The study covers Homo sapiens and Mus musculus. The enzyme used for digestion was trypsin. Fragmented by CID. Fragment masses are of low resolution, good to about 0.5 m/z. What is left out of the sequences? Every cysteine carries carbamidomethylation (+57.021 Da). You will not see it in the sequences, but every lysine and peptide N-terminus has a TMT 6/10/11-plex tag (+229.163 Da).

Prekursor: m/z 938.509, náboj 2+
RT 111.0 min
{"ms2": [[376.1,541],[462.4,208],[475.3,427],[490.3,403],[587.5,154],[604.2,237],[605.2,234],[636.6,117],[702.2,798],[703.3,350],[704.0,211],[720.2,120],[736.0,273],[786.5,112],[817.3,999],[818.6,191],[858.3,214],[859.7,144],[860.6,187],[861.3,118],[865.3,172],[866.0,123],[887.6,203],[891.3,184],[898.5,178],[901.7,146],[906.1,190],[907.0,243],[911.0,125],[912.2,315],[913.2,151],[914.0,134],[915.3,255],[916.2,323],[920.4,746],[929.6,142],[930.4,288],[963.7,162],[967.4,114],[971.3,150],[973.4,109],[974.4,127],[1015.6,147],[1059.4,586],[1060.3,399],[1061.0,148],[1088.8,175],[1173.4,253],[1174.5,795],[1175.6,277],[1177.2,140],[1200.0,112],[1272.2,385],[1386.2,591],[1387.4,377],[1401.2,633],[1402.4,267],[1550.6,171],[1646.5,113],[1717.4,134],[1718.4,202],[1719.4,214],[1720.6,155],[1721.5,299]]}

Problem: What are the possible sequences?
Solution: {"PYPDDENLVEVK": "99%"}

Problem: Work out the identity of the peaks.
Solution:
- y1, 376.1
- y2, 475.3
- y3, 604.2
- y6, 930.4
- y7, 1059.4
- y8, 1174.5
- b4, 702.2
- b5, 817.3
- b8, 1173.4
- p-H2O^2+, 929.6
- y8 13C, 1175.6

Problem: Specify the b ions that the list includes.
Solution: b4, b5 and b8.

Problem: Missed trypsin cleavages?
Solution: None were missed.

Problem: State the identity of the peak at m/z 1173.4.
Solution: m/z 1173.4 represents b8, namely the first 8 residues (PYPDDENL), charge 1+.

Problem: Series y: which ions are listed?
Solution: y1, y2, y3, y6, y7 and y8.